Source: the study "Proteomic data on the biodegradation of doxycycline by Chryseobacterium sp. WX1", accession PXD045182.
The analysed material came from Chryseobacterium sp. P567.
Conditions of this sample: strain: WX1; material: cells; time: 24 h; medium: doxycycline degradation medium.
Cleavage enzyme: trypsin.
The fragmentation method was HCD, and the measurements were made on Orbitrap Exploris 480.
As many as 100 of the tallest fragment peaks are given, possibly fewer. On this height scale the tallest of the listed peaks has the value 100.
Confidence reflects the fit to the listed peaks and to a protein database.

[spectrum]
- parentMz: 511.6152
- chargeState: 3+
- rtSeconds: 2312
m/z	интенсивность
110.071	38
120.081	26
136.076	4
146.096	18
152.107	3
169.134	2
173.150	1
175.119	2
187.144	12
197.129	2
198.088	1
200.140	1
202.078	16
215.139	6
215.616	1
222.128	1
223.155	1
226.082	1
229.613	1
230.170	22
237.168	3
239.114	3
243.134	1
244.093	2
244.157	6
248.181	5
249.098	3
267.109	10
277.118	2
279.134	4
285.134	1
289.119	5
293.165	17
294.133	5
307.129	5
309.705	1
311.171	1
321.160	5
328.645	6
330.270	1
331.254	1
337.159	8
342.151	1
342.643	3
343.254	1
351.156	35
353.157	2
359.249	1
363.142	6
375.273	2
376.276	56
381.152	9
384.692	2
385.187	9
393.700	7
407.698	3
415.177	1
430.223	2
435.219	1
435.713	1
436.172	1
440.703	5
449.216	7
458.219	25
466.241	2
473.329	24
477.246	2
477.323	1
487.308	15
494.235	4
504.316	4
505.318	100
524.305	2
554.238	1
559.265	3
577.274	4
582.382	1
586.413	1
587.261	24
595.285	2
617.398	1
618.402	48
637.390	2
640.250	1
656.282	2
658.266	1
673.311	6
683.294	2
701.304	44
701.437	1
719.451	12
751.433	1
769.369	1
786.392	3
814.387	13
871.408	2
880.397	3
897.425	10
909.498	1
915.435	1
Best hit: TNELQSLELEK(tmt), 30%; TNELQSLEELK(tmt), 20%; TNEIQSLEELK(tmt), 20%
Measured neutral mass: 1531.824 Da
Matched peaks, assuming the first:
* 376.28 = y1
* 505.32 = y2
* 618.40 = y3
* 309.71 = y3++
* 458.22 = b4
* 673.31 = b6
* 786.39 = b7
* 915.44 = b8
* 359.25 = y1-NH3
* 487.31 = y2-H2O
* 244.16 = y2-H2O++
* 198.09 = b2-H2O
* 656.28 = b6-NH3
* 769.37 = b7-NH3
* 897.43 = b8-H2O
* 230.17 = intact tag